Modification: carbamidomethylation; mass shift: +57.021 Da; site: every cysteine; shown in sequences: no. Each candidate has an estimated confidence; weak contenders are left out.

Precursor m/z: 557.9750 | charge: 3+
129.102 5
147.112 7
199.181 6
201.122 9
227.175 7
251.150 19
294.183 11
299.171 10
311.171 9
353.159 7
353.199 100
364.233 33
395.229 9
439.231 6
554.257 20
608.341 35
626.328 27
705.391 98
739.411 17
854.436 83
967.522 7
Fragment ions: 147.11 = y1 | 294.18 = y2 | 395.23 = y3 | 608.34 = y6 | 705.39 = y7 | 353.20 = y7 2+ | 251.15 = b2 | 364.23 = b3 | 626.33 = b5 | 739.41 = b6 | 854.44 = b7 | 967.52 = b8 | 129.10 = y1-H2O | 201.12 = internal VT | 311.17 = internal PGGV
Leading candidate: IHLFDIDIPGGVTFK [near certain, 99%]
Chemical formula: C80H122N18O21
Precursor mass error: -0.0 ppm
Matched intensity: 89%
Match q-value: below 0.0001
Measured neutral mass: 1670.903 Da

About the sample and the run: Biological source: Nezara viridula. The sample: material: salivary glands; sex and stage: mature female; extract: soluble protein extract, trypsin digest. Digestion protease: trypsin. Measured on Q Exactive Plus.